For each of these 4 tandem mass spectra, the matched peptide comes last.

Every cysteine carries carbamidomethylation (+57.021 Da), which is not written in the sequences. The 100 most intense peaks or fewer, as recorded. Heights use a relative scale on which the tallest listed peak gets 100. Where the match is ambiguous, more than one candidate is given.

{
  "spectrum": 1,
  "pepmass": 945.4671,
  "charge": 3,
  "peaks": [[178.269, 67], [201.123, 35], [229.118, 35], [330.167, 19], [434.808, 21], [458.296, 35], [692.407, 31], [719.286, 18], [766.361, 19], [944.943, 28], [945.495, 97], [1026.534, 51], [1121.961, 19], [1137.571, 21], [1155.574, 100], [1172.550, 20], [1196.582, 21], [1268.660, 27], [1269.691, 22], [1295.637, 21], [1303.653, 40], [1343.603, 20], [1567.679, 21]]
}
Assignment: VETIDDFKVEDFQIEGYNPHPTIK (0.90)
Formula: C129H192N30O42
Theoretical neutral mass: 2833.3810 Da
Peaks accounted for: 201.12 a2; 229.12 b2; 330.17 b3; 458.30 y4; 692.41 y6; 1026.53 y9; 1137.57 y10-H2O; 1155.57 y10; 1196.58 y20(2+); 1268.66 y11

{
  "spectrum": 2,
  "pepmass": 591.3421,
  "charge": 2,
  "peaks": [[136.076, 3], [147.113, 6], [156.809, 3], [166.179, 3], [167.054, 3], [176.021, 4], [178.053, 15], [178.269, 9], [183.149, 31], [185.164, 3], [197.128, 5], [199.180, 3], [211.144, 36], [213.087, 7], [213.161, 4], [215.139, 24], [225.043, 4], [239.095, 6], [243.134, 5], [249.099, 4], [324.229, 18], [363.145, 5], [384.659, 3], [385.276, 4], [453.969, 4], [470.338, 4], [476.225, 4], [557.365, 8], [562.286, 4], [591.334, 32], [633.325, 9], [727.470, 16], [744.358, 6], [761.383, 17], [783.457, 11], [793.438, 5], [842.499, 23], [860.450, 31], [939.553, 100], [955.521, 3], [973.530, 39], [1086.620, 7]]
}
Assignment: ELPDGLSPLLK (0.99)
Formula: C54H92N12O17
Theoretical neutral mass: 1180.6703 Da
Peaks accounted for: 147.11 y1; 215.14 a2; 243.13 b2; 324.23 internal PLL; 470.34 y4; 557.37 y5; 727.47 y7; 842.50 y8; 939.55 y9

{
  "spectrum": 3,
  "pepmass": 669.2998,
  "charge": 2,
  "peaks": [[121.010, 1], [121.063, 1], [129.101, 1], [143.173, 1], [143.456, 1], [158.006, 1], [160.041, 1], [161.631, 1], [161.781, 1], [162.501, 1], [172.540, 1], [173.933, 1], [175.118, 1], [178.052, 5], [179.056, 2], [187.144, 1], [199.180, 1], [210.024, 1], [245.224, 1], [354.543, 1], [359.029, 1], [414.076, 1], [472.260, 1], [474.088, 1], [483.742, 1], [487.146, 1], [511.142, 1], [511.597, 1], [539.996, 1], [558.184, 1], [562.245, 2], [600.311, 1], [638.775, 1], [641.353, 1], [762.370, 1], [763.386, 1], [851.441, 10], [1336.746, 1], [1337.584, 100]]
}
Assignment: (-17.03)-QMEDAYQGTRR (0.90)
Formula: C54H84N18O20S
Theoretical neutral mass: 1336.5830 Da
Peaks accounted for: 175.12 y1; 472.26 y4-NH3; 483.74 y8(2+); 487.15 b4; 558.18 b5; 600.31 y5-NH3; 763.39 y6-NH3; 851.44 y7; 1337.58 prec

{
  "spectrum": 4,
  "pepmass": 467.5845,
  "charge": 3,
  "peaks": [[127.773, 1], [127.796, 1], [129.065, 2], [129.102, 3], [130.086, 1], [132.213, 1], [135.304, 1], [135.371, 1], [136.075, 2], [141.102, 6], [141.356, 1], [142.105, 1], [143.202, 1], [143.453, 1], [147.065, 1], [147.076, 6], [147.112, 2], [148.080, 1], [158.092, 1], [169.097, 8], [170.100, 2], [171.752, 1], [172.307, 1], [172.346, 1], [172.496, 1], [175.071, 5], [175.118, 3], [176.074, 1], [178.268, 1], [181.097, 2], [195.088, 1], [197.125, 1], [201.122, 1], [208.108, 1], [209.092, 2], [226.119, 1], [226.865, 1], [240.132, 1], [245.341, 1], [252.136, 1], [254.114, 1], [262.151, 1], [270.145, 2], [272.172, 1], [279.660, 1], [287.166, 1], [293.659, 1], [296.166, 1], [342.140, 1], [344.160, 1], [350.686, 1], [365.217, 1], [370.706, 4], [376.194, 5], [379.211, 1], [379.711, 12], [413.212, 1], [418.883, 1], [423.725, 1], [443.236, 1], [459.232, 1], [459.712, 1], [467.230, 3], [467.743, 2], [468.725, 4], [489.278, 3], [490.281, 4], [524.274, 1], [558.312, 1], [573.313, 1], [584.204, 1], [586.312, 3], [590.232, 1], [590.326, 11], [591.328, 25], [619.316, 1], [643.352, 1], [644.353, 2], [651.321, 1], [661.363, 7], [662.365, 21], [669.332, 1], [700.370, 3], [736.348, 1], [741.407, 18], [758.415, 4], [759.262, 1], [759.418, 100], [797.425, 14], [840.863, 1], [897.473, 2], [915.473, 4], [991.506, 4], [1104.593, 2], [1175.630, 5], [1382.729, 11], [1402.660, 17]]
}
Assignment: QPALGHPGQRPDK (0.90)
Formula: C60H97N21O18
Theoretical neutral mass: 1399.7320 Da
Peaks accounted for: 129.10 y1-H2O; 130.09 y1-NH3; 147.11 y1; 208.11 b2-H2O; 209.09 b2-NH3; 226.12 b2; 293.66 b6-H2O(2+); 350.69 y6(2+); 459.23 y8-NH3(2+); 586.31 b6-H2O; 619.32 b12-NH3(2+); 643.35 y5; 700.37 y6; 797.43 y7; 991.51 y9; 1104.59 y10; 1175.63 y11

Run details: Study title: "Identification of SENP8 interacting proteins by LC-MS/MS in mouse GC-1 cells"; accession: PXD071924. The sample originates from Mus musculus. The sample was digested using trypsin. Spectra from Orbitrap Fusion Lumos. Fragment m/z values are singly charged equivalents where a charge could be assigned, and as recorded otherwise.